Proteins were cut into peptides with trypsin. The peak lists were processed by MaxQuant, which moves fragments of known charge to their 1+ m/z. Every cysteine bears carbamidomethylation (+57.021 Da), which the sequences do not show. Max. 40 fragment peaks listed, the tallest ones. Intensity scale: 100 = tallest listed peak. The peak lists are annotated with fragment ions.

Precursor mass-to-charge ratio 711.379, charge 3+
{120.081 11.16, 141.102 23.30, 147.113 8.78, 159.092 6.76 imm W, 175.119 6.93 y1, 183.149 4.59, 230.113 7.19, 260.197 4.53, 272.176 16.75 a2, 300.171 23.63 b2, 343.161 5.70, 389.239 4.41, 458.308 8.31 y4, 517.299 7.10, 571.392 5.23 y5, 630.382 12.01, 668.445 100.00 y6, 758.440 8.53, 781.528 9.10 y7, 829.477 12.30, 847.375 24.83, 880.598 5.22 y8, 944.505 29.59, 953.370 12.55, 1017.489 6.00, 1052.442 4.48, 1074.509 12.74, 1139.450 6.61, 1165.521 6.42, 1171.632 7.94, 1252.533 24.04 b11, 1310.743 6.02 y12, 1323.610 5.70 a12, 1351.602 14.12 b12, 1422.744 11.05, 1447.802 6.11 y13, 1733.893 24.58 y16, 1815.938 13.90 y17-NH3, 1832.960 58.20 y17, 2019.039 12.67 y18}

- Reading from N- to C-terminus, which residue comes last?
  That is arginine (R).

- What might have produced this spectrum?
  IWVGNDHNNSDVIPLAVLR
Confidence: 99%